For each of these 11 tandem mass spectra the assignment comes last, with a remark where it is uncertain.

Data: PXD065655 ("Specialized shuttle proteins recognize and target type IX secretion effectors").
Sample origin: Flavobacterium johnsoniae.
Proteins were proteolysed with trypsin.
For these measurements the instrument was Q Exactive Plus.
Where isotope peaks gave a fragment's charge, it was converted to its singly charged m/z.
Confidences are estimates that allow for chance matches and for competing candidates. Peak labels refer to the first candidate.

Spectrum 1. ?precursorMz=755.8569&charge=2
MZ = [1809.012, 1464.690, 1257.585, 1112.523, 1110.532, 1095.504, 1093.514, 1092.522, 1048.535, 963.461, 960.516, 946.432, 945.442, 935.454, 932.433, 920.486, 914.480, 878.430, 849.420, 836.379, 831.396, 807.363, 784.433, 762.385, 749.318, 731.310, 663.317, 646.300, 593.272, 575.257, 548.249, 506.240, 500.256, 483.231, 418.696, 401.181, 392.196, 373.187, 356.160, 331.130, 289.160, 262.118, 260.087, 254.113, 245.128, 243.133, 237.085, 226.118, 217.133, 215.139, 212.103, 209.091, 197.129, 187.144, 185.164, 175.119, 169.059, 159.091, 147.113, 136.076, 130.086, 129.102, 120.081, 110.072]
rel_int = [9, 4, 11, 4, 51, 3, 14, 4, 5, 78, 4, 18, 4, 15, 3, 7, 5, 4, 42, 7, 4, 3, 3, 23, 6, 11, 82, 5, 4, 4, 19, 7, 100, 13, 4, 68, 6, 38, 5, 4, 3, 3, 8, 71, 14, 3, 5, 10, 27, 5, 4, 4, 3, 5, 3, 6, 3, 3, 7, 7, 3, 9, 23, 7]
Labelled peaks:
| m/z | ion |
|---|---|
| 175.12 | y1 |
| 289.16 | y2 |
| 500.26 | y4 |
| 663.32 | y5 |
| 762.39 | y6 |
| 849.42 | y7 |
| 963.46 | y8 |
| 1110.53 | y9 |
| 1257.59 | y10 |
| 254.11 | b2 |
| 401.18 | b3 |
| 548.25 | b4 |
| 749.32 | b6 |
| 483.23 | y4-NH3 |
| 646.30 | y5-NH3 |
| 945.44 | y8-H2O |
| 946.43 | y8-NH3 |
| 1092.52 | y9-H2O |
| 1093.51 | y9-NH3 |
| 237.09 | b2-NH3 |
| 731.31 | b6-H2O |
| 226.12 | a2 |
| 373.19 | a3 |
| 212.10 | internal PN |
| 217.13 | internal PF-CO |
| 245.13 | internal PF |
| 262.12 | internal FN |
| 392.20 | internal PFF |
| 506.24 | internal PFFN |
| 593.27 | internal PFFNS |
| 120.08 | immonium F |
| 136.08 | immonium Y |
Top candidate: [+27.9949]-QPFFNSVYPNNR
Confidence: probable, 90%
Precursor mass error: -0.5 ppm

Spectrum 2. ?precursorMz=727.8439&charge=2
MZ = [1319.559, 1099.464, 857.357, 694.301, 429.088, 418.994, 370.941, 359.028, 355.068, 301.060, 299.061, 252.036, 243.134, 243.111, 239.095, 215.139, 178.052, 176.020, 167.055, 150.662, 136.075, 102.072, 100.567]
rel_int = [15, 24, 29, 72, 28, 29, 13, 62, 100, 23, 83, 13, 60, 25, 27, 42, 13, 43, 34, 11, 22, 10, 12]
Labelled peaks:
| m/z | ion |
|---|---|
| 694.30 | y5 |
| 857.36 | y6 |
| 1099.46 | y8 |
| 243.13 | b2 |
| 215.14 | a2 |
| 136.08 | immonium Y |
Top candidate: ELINQYPDD[+57.0215]YK
Confidence: unlikely, 20%
Next best: ELINQYPD[+57.0215]DYK [unlikely, 20%]

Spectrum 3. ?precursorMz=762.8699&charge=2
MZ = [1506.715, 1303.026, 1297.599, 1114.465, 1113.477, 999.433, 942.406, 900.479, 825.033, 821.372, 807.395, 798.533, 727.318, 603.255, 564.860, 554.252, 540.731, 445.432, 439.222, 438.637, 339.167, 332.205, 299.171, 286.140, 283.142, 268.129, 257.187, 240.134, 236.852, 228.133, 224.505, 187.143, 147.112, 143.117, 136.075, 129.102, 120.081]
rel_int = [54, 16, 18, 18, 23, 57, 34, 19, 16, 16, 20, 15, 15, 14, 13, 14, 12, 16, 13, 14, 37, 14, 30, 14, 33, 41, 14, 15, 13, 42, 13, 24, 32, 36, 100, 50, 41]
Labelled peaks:
| m/z | ion |
|---|---|
| 147.11 | y1 |
| 439.22 | y3 |
| 999.43 | y7 |
| 1113.48 | y8 |
| 1297.60 | y10 |
| 228.13 | b2 |
| 299.17 | b3 |
| 129.10 | y1-H2O |
| 136.08 | immonium Y |
Top candidate: QVALNPQYD[+57.0215]YEK
Confidence: possible, 50%

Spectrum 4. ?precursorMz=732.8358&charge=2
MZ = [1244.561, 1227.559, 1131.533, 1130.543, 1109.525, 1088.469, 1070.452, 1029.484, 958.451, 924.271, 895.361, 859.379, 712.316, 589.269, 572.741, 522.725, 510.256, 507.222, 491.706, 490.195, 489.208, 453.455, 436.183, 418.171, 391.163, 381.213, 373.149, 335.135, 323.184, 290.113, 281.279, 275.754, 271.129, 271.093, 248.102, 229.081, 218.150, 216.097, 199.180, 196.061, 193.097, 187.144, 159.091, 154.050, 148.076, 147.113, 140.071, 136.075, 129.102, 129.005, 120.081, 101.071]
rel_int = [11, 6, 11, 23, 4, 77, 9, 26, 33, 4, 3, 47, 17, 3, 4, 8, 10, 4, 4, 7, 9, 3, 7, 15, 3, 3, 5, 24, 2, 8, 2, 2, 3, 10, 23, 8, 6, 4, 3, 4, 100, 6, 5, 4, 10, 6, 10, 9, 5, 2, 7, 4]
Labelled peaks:
| m/z | ion |
|---|---|
| 147.11 | y1 |
| 218.15 | y2 |
| 381.21 | y3 |
| 510.26 | y4 |
| 712.32 | y6 |
| 859.38 | y7 |
| 958.45 | y8 |
| 1029.48 | y9 |
| 1130.54 | y10 |
| 335.14 | b2 |
| 436.18 | b3 |
| 507.22 | b4 |
| 129.10 | y1-H2O |
| 1227.56 | y11-NH3 |
| 418.17 | b3-H2O |
| 489.21 | b4-H2O |
| 490.20 | b4-NH3 |
| 193.10 | a1 |
| 216.10 | internal NT |
| 120.08 | immonium F |
| 136.08 | immonium Y |
Top candidate: [+57.0215]-YNTAVFSDEYAK
Confidence: likely, 70%

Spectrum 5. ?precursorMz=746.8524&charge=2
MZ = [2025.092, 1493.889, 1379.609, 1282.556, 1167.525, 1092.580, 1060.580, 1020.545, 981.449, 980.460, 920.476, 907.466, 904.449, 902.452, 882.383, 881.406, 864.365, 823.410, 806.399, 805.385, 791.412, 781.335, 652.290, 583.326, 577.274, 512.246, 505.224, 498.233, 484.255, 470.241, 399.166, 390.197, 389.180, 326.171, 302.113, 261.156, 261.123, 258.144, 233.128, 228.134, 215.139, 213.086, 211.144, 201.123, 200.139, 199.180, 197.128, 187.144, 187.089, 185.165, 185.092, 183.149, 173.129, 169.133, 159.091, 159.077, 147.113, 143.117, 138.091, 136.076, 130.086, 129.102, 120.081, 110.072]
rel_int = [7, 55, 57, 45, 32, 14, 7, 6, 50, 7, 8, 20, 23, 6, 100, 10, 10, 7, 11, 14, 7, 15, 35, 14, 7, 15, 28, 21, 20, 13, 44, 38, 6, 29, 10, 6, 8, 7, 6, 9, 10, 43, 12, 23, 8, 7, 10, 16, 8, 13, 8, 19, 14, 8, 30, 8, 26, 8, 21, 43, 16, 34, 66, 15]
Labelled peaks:
| m/z | ion |
|---|---|
| 147.11 | y1 |
| 390.20 | y3 |
| 505.22 | y4 |
| 652.29 | y5 |
| 781.34 | y6 |
| 882.38 | y7 |
| 981.45 | y8 |
| 1167.53 | y9 |
| 1282.56 | y10 |
| 1379.61 | y11 |
| 211.14 | b2 |
| 326.17 | b3 |
| 512.25 | b4 |
| 129.10 | y1-H2O |
| 130.09 | y1-NH3 |
| 258.14 | y2-H2O |
| 864.37 | y7-H2O |
| 183.15 | a2 |
| 484.26 | a4 |
| 173.13 | internal VT-CO |
| 185.09 | internal PD-CO |
| 201.12 | internal VT |
| 213.09 | internal PD |
| 302.11 | internal DW |
| 399.17 | internal PDW |
| 498.23 | internal PDWV |
| 120.08 | immonium F |
| 159.09 | immonium W |
Top candidate: LPDWVTEFN[+0.9840]NEK
Confidence: confident, 98%
Precursor mass error: +1.4 ppm

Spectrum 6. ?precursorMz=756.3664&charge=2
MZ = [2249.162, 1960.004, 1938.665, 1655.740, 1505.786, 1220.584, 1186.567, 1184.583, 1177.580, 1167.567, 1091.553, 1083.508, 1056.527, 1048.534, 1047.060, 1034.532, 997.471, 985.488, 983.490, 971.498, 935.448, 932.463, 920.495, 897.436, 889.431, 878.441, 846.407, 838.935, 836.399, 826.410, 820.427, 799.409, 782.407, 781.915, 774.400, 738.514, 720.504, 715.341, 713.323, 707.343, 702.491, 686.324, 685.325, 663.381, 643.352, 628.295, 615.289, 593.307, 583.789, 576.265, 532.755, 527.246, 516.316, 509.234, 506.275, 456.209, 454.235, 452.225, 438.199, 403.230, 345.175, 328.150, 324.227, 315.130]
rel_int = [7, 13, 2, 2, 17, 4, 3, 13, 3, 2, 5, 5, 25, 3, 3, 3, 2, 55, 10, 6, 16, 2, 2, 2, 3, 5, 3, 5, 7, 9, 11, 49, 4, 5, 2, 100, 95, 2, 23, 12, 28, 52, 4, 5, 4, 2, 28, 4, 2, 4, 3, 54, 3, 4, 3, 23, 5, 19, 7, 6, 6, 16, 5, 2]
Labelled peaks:
| m/z | ion |
|---|---|
| 452.23 | y3 |
| 615.29 | y4 |
| 686.32 | y5 |
| 799.41 | y6 |
| 985.49 | y7 |
| 1056.53 | y8 |
| 1184.58 | y9 |
| 328.15 | b3 |
| 456.21 | b4 |
| 527.25 | b5 |
| 713.32 | b6 |
| 826.41 | b7 |
| 1167.57 | y9-NH3 |
| 438.20 | b4-H2O |
| 509.23 | b5-H2O |
| 685.33 | a6 |
| 315.13 | internal GEQ |
Top candidate: [+27.9949]-IGEQAWIAYYNR
Confidence: probable, 85%
Precursor mass error: -1.5 ppm

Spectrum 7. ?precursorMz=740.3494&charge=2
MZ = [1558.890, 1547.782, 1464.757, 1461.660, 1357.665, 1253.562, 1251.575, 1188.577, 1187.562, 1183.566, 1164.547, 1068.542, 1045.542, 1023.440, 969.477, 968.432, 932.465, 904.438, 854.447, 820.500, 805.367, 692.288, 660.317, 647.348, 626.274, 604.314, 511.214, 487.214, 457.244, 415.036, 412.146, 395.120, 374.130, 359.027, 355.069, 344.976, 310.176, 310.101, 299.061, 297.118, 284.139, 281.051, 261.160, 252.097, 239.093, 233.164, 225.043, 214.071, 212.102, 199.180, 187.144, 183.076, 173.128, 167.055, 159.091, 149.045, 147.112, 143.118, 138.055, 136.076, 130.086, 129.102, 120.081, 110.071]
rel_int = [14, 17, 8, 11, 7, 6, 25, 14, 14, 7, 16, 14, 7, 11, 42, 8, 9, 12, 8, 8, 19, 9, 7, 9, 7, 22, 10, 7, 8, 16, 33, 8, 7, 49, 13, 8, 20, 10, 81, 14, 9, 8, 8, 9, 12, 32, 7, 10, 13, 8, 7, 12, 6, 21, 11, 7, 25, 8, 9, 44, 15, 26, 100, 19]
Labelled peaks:
| m/z | ion |
|---|---|
| 147.11 | y1 |
| 310.18 | y2 |
| 457.24 | y3 |
| 604.31 | y4 |
| 854.45 | y6 |
| 969.48 | y7 |
| 1068.54 | y8 |
| 1183.57 | y9 |
| 183.08 | b2 |
| 297.12 | b3 |
| 412.15 | b4 |
| 511.21 | b5 |
| 1023.44 | b9 |
| 129.10 | y1-H2O |
| 130.09 | y1-NH3 |
| 395.12 | b4-NH3 |
| 110.07 | immonium H |
| 120.08 | immonium F |
| 136.08 | immonium Y |
Top candidate: [+27.9949]-GPNDVDLHFFYK
Confidence: probable, 85%
Precursor mass error: +0.8 ppm

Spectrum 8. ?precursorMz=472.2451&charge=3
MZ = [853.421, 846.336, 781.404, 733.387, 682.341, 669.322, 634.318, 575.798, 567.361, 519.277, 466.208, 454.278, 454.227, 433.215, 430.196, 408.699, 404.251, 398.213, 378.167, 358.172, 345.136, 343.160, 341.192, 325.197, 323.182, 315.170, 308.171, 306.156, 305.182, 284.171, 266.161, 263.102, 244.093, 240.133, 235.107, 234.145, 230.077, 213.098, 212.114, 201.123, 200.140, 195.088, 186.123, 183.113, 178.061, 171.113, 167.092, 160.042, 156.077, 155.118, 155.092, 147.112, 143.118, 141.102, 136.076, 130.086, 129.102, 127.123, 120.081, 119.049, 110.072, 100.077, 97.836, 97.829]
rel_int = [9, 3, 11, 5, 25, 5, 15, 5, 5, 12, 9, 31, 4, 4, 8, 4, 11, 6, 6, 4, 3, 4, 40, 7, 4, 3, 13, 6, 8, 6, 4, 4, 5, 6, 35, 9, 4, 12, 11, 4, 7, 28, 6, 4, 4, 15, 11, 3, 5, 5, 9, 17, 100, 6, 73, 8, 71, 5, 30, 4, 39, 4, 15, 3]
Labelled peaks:
| m/z | ion |
|---|---|
| 147.11 | y1 |
| 234.15 | y2 |
| 305.18 | y3 |
| 404.25 | y4 |
| 519.28 | y5 |
| 682.34 | y6 |
| 781.40 | y7 |
| 358.17 | b3 |
| 634.32 | b5 |
| 733.39 | b6 |
| 129.10 | y1-H2O |
| 130.09 | y1-NH3 |
| 454.23 | b4-NH3 |
| 343.16 | internal N[+0.9840]NL |
| 378.17 | internal VYD |
| 136.08 | immonium Y |
Top candidate: KN[+0.9840]NLYVYDVASK
Confidence: likely, 65%
Next best: KNN[+0.9840]LYVYDVASK [unlikely, 35%]

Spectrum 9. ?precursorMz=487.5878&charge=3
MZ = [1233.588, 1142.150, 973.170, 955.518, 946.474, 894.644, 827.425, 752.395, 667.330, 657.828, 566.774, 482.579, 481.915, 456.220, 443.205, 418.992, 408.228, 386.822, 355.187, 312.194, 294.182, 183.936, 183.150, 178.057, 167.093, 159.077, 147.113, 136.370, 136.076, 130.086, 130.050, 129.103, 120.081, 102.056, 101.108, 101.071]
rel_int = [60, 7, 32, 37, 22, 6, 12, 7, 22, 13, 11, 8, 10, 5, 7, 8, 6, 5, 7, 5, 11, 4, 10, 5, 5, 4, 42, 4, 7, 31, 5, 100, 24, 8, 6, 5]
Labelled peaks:
| m/z | ion |
|---|---|
| 147.11 | y1 |
| 294.18 | y2 |
| 408.23 | y3 |
| 752.40 | y7 |
| 946.47 | y8 |
| 566.77 | y10 2+ |
| 1233.59 | y11 |
| 355.19 | b6 2+ |
| 657.83 | b12 2+ |
| 129.10 | y1-H2O |
| 130.09 | y1-NH3 |
| 312.19 | b3-NH3 |
| 101.11 | a1 |
| 481.92 | prec-NH3 3+ |
| 159.08 | internal TG |
| 102.06 | immonium E |
| 120.08 | immonium F |
Top candidate: KVTGEH[+57.0215]SGTVNFK
Confidence: likely, 65%
Next best: KVTGE[+57.0215]HSGTVNFK [unlikely, 5%]

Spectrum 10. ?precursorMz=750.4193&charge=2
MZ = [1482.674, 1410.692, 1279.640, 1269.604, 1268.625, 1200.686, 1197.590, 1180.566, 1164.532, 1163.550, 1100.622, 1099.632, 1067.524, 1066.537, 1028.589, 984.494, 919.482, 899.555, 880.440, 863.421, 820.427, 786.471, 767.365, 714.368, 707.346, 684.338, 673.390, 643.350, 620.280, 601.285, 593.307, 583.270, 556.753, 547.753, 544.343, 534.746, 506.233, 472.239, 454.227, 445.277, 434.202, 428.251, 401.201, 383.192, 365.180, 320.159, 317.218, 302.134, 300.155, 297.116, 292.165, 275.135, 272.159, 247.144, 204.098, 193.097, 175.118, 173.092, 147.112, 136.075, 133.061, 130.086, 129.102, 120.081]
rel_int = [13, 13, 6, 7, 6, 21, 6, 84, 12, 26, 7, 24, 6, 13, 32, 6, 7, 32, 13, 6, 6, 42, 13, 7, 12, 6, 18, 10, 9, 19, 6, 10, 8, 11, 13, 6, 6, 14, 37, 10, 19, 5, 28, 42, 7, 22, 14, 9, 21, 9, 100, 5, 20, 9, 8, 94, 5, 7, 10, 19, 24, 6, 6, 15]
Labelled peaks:
| m/z | ion |
|---|---|
| 147.11 | y1 |
| 317.22 | y3 |
| 445.28 | y4 |
| 544.34 | y5 |
| 673.39 | y6 |
| 786.47 | y7 |
| 899.56 | y8 |
| 1028.59 | y9 |
| 1099.63 | y10 |
| 1200.69 | y11 |
| 300.16 | b3 |
| 401.20 | b4 |
| 472.24 | b5 |
| 601.29 | b6 |
| 714.37 | b7 |
| 129.10 | y1-H2O |
| 130.09 | y1-NH3 |
| 428.25 | y4-NH3 |
| 383.19 | b4-H2O |
| 454.23 | b5-H2O |
| 583.27 | b6-H2O |
| 272.16 | a3 |
| 302.13 | internal TAE |
Top candidate: [+27.9949]-TGLTAEIIEVQGIK
Confidence: probable, 85%
Precursor mass error: -0.2 ppm

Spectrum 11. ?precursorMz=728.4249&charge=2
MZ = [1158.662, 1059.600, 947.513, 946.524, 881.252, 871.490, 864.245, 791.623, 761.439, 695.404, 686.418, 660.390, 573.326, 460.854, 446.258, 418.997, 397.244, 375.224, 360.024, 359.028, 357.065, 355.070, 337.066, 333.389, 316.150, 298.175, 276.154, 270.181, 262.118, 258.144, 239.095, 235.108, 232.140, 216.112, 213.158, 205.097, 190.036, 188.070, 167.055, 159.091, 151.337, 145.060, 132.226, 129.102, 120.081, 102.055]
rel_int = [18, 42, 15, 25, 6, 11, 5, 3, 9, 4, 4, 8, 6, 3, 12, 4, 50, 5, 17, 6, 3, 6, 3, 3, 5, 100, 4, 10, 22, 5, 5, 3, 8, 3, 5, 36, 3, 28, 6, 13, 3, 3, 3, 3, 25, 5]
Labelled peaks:
| m/z | ion |
|---|---|
| 276.15 | y2 |
| 375.22 | y3 |
| 446.26 | y4 |
| 660.39 | y6 |
| 761.44 | y7 |
| 946.52 | y9 |
| 1059.60 | y10 |
| 1158.66 | y11 |
| 298.18 | b3 |
| 397.24 | b4 |
| 695.40 | b7 |
| 129.10 | y1-H2O |
| 258.14 | y2-H2O |
| 270.18 | a3 |
| 213.16 | internal VI |
| 102.06 | immonium E |
Top candidate: [+27.9949]-GVIVINATTLAVEK
Confidence: probable, 85%
Precursor mass error: +0.6 ppm